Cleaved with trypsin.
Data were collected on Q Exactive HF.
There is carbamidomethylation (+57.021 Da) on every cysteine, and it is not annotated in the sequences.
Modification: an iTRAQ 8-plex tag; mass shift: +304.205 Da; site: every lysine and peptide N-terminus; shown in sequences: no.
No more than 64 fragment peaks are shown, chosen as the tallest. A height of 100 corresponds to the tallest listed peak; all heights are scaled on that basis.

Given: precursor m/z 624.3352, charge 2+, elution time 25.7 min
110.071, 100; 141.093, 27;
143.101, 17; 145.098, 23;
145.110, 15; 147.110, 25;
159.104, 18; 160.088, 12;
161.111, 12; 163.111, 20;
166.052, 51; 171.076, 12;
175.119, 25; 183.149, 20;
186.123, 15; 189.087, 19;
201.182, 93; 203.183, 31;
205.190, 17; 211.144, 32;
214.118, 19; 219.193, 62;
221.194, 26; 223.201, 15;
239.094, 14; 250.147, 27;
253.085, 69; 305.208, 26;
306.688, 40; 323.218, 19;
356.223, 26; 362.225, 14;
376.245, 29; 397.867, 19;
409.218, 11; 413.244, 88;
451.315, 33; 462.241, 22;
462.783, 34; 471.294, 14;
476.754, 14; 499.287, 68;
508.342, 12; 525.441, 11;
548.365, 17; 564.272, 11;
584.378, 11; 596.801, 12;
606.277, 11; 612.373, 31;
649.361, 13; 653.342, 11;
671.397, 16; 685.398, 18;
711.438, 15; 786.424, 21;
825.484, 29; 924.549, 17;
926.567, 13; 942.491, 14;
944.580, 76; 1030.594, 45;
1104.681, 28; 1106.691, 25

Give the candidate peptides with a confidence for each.
GHIVNVASM[Oxidation]
Confidence: 99%

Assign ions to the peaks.
110.071 → imm H
166.052 → y1
189.087 → y2-CH4SO
253.085 → y2
305.208 → tag ion
356.223 → b4(2+)
362.225 → b1
413.244 → b5(2+)
462.783 → b6(2+)
471.294 → a2
499.287 → b2
584.378 → a3
612.373 → b3
711.438 → b4
825.484 → b5
924.549 → b6

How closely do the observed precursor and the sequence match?
We calculate m/z 624.3396, so the error is -7.1 ppm.

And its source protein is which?
Putative epidermal retinol dehydrogenase 2-like isoform X1 (C7M84_014524, A0A423ST77), residues 291 to 299.